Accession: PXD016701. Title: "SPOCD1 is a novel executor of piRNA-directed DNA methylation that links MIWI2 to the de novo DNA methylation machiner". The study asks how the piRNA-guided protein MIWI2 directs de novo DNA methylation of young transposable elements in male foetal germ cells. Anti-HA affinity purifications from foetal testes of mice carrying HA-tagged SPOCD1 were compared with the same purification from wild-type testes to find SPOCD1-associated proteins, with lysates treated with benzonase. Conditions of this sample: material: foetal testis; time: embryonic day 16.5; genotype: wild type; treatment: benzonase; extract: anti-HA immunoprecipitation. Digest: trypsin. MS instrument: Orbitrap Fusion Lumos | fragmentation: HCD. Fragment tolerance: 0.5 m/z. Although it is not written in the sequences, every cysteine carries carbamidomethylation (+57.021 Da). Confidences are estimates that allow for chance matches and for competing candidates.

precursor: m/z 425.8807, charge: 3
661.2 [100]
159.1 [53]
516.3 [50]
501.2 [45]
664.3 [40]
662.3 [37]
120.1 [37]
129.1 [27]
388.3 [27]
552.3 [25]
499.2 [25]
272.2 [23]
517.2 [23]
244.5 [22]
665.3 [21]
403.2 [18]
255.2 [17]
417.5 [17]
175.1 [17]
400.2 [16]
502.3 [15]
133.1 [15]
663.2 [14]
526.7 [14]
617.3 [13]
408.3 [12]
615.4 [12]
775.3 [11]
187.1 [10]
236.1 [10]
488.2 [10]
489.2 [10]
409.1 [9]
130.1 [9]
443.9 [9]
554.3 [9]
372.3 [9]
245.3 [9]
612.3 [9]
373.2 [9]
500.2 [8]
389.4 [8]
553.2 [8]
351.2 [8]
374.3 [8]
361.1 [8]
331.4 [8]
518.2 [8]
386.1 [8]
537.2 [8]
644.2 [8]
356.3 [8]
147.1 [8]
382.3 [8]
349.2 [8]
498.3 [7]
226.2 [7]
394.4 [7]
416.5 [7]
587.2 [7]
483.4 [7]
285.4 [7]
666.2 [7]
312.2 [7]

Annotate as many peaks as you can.
175.1 y1, 272.2 y2, 400.2 y3, 501.2 y4, 661.2 y5, 331.4 y5 2+, 403.2 b3, 516.3 b4, 615.4 b5, 775.3 b6, 388.3 b6 2+, 255.2 y2-NH3, 382.3 y3-H2O, 644.2 y5-NH3, 386.1 b3-NH3, 498.3 b4-H2O, 499.2 b4-NH3, 488.2 a4, 500.2 b4-NH3 13C, 502.3 y4 13C, 517.2 b4 13C, 662.3 y5 13C

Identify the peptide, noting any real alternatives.
1. KCNIVCTQPR - 99%

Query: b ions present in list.
b3, b4, b5 and b6.